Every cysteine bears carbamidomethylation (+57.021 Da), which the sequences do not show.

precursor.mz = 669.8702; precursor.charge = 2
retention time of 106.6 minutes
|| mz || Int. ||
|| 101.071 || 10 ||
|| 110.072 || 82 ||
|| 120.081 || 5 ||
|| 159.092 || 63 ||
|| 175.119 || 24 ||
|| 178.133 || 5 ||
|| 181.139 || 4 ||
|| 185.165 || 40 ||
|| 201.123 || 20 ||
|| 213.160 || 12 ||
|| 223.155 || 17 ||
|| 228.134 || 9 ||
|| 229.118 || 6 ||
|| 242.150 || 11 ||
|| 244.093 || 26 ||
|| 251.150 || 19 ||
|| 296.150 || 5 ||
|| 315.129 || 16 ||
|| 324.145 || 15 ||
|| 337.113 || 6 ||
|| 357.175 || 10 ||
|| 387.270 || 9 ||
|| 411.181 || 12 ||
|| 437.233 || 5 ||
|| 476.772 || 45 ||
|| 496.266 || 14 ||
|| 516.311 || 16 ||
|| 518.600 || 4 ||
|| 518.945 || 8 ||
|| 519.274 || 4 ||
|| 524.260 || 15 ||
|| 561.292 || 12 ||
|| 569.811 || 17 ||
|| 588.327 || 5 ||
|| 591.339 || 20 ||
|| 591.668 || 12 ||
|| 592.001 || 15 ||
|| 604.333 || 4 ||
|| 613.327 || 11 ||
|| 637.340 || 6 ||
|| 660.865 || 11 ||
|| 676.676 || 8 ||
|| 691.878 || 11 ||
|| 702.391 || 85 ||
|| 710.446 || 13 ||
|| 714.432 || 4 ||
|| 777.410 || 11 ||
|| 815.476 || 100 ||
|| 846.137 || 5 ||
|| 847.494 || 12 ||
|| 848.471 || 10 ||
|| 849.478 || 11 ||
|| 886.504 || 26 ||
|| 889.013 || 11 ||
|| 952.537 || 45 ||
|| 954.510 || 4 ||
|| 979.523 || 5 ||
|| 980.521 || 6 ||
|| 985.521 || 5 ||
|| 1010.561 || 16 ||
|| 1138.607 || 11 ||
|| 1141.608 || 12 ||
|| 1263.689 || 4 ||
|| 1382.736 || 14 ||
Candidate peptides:
#1 LSWHLWEVLR (confidence 0.99)
Modifications: none | Formula: C65H95N17O14 | Cleavages seen: 8 of 9 | Neutral mass: 1337.726 Da | Order not shown by the fragments: V8-L9
Peak assignments:
| m/z | ion |
|---|---|
| 815.476 | y6 |
| 702.391 | y5 |
| 110.072 | imm H |
| 159.092 | imm W |
| 952.537 | y7 |
| 476.772 | y7 2+ |
| 185.165 | int VL-CO |
| 175.119 | y1 |
| 201.123 | b2 |
| 251.150 | int HL |
| 223.155 | int HL-CO |
| 569.811 | y8 2+ |
| 516.311 | y4 |
| 524.260 | b4 |
| 324.145 | int WH |
| 496.266 | a4 |
| 213.160 | int VL |
| 561.292 | y8-NH3 2+ |
| 1138.607 | y8 |
| 613.327 | y9 2+ |
| 660.865 | prec-H2O 2+ |
| 387.270 | y3 |
| 637.340 | b5 |
| 229.118 | int EV |
| 296.150 | int WH-CO |

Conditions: Material from Homo sapiens was analysed. Conditions of this sample: material: cultured cells; method: SILAC triplex (light, medium, heavy), Q Exactive HCD DDA; mixed cell types: embryonic stem cells, embryonic stem cell-derived MSC, bone marrow-derived MSC; extract: chromatin-bound protein fraction; fraction: 8. The digesting enzyme was trypsin. The technique used to fragment the peptides was HCD.